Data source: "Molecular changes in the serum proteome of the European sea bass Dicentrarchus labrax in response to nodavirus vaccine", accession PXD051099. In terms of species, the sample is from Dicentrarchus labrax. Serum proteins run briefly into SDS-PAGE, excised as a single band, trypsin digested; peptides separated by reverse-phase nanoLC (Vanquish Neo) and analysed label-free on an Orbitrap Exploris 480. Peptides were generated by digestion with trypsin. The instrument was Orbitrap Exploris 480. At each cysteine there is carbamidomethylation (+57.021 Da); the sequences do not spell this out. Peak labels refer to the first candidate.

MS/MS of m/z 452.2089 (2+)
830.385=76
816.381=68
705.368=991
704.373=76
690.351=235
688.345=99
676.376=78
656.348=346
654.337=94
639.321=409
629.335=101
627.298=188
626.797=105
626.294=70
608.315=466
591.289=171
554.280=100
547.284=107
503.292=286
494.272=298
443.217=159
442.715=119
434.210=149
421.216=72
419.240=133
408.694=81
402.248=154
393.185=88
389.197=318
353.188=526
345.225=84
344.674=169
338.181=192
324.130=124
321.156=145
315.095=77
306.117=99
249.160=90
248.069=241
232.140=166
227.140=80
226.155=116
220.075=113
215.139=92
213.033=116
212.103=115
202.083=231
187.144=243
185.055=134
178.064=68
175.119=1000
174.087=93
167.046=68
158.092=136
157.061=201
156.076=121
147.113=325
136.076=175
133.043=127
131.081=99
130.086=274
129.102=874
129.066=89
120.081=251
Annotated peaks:
133.043  immonium C(cam)
158.092  y1-NH3
175.119  y1
220.075  a2
232.140  y2
248.069  b2
345.225  y3
402.248  y4
408.694  y7^2+
503.292  y5
639.321  y6-NH3
656.348  y6
816.381  y7
Possible identities: {"SCH[+15.9949]TGLGR": 0.90}
Modifications: oxidation on H3 | Chemical formula: C34H58N14O13S | Mass error: +0.4 ppm | Explained intensity: 25% | Cleavages seen: 7 of 7 | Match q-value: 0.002